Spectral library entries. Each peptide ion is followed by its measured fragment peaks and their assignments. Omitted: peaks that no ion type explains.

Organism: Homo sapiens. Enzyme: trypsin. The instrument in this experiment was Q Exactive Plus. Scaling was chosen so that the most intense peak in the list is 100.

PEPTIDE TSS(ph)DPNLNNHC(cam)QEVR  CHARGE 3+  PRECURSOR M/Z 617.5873
1056.466 <13.4> [y8]
828.379 <9.9> [y6]
782.847 <14.2> [y13-H3PO4(2+)]
690.823 <100.0> [y11(2+)]
682.311 <30.5> [y11-NH3(2+)]
642.299 <18.0> [y10(2+)]
585.278 <18.8> [y9(2+)]
531.287 <6.7> [y4]
528.737 <8.7> [y8(2+)]
274.187 <19.7> [y2]
189.087 <11.9> [b2]
175.119 <15.3> [y1]
161.092 <16.6> [a2]
Match probability: 0.98